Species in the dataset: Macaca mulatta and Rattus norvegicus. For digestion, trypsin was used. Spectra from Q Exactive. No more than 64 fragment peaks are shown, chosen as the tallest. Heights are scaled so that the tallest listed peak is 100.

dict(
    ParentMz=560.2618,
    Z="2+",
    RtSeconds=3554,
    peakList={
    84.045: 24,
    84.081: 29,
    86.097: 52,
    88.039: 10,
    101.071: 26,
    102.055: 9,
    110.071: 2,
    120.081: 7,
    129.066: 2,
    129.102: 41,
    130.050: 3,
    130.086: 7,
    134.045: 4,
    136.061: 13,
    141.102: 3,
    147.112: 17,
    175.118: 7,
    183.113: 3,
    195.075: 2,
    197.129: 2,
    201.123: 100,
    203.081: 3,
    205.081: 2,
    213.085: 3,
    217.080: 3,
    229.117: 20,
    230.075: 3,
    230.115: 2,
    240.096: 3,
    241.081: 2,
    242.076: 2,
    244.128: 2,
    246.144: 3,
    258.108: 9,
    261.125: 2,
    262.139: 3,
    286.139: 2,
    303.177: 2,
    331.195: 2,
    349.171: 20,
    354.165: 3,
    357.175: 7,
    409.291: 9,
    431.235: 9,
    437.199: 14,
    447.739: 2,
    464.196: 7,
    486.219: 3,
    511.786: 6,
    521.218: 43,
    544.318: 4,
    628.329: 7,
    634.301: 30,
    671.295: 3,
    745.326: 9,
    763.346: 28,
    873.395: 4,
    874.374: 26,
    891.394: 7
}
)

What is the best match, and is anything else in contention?
1. DLQELGDSDK (prob. 0.99)

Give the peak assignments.
- 201.123: a2+
- 86.097: imm(L/I)
- 521.218: y5+
- 129.102: y1-H2O+
- 634.301: y6+
- 84.081: imm(K-NH3)
- 763.346: y7+
- 874.374: y8-NH3+
- 101.071: imm(Q)
- 84.045: imm(E-H2O)
- 349.171: y3+
- 229.117: b2+
- 147.112: y1+
- 437.199: y8-H2O++
- 88.039: a1+
- 745.326: y7-H2O+
- 258.108: int. QE
- 102.055: imm(E)
- 357.175: b3+
- 130.086: y1-NH3+
- 464.196: y4+
- 891.394: y8+
- 873.395: y8-H2O+
- 486.219: b4+
- 262.139: y2+
- 240.096: int. QE-H2O
- 244.128: y2-H2O+
- 286.139: int. LGD

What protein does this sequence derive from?
Neural cell adhesion molecule L1 (L1CAM, A0A5F8A8K1, Macaca mulatta), residues 695 to 704 (shared; other genes: 1).